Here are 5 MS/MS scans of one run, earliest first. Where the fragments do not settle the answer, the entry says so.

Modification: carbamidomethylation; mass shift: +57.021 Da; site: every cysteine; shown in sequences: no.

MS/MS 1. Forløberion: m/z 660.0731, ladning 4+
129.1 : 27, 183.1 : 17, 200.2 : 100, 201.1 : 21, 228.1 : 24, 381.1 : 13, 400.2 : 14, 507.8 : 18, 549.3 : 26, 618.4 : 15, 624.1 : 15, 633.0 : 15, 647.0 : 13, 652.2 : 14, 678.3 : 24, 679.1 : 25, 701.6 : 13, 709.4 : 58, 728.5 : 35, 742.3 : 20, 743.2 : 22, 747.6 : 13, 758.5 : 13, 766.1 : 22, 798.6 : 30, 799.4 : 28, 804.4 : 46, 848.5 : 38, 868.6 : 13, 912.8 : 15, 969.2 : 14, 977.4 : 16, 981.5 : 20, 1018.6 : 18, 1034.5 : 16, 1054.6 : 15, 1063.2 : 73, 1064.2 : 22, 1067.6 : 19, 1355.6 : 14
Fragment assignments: y9 2+ = 507.8, y12 = 1355.6, y12 2+ = 678.3, y13 2+ = 742.3, y14 2+ = 798.6, y15 2+ = 848.5, y16 2+ = 912.8, y17 2+ = 977.4, y18 2+ = 1034.5, y19 2+ = 1063.2, y19 3+ = 709.4, y21 3+ = 766.1, y22 3+ = 804.4, b2 = 228.1, b4 = 400.2, y1-H2O = 129.1, b12-H2O 2+ = 633.0, a2 = 200.2
Candidate: NIDGIGDQEVIKPEN(+0.98)GEHQDSTLK [0.98]

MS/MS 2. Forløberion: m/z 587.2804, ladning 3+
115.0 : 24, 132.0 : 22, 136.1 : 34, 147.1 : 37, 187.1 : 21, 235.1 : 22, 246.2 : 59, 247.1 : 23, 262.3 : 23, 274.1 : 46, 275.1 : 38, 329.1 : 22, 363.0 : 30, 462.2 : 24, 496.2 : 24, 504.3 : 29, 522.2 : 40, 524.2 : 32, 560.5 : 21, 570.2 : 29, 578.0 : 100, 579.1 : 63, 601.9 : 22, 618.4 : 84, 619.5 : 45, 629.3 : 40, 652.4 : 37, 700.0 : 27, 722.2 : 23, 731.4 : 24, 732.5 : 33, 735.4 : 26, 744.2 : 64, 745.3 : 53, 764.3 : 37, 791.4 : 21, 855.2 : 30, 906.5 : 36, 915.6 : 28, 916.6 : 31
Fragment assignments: y1 = 147.1, y2 = 275.1, y7 = 791.4, y8 = 906.5, y9 2+ = 522.2, y11 2+ = 629.3, y13 2+ = 744.2, y13 3+ = 496.2, b2 = 274.1, b4 = 504.3, b12 2+ = 700.0, a2 = 246.2
Candidate: SWMVVNHN(+0.98)GVCLSQK [0.85]

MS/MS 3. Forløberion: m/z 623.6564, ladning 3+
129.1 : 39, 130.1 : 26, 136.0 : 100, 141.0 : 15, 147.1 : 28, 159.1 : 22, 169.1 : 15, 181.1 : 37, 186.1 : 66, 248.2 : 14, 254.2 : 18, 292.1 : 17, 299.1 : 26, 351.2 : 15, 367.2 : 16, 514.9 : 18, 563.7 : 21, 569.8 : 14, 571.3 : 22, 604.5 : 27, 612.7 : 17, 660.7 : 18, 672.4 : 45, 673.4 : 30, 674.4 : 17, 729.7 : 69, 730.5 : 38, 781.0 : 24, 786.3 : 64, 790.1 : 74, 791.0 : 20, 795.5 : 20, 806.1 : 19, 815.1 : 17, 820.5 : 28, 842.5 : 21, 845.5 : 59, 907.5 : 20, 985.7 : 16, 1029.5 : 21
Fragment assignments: y1 = 147.1, y2 = 248.2, y7 = 820.5, y9 2+ = 514.9, y10 3+ = 367.2, y12 2+ = 672.4, y13 2+ = 729.7, y14 2+ = 786.3, y15 2+ = 842.5, b2 = 186.1, b3 = 299.1, y1-H2O = 129.1, b2-NH3 = 169.1
Candidate: ANLLNN(+0.98)EAHAITMQVTK [0.65] or ANLLN(+0.98)NEAHAITMQVTK [0.10] or ANLLNNEAHAITMQ(+0.98)VTK [0.05]

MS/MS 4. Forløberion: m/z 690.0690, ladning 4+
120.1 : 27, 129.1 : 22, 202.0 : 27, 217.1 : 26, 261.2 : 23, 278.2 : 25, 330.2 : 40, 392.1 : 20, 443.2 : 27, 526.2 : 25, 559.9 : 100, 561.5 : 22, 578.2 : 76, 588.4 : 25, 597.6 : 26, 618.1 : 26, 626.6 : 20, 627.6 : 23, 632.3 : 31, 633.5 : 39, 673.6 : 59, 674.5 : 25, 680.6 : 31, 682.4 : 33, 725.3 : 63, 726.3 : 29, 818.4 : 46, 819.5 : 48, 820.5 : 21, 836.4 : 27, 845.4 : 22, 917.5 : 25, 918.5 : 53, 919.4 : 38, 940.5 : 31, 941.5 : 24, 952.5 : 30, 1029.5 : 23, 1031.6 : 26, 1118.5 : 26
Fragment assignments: y3 = 261.2, y4 = 392.1, y6 = 578.2, y7 = 725.3, y9 = 940.5, y13 2+ = 682.4, b2 = 202.0, b3 = 330.2, b4 = 443.2, b12 2+ = 632.3, b16 2+ = 845.4, y1-H2O = 129.1, b16-H2O 2+ or y8-NH3 = 836.4, imm(F) = 120.1, y7 M+1 = 726.3
Candidate: SNQLFN(+0.98)GHGGHIMPPTQSQFGEMGGK [0.98]

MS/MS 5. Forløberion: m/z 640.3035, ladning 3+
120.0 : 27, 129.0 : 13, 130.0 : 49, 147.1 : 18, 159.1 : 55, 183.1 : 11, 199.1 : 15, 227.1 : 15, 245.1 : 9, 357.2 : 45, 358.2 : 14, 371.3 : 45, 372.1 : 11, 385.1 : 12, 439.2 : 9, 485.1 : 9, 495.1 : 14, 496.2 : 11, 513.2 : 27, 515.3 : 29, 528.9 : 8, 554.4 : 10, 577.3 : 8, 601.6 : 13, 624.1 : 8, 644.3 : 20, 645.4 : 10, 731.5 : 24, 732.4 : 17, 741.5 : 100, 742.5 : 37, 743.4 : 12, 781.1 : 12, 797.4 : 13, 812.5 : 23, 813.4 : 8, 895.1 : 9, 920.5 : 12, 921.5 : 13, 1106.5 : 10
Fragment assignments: no ion series assigned
Candidate: unassigned

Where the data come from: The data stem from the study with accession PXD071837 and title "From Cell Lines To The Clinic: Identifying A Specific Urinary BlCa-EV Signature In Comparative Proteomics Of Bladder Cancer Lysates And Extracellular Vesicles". Sample from Homo sapiens. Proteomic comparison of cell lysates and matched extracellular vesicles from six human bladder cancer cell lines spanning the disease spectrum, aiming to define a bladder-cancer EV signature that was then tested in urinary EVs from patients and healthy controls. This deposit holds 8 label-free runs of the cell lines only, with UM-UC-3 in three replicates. The proteins underwent trypsin digestion. MS/MS on Orbitrap Eclipse, fragmentation by HCD. Fragment masses are of low resolution, good to about 0.5 m/z.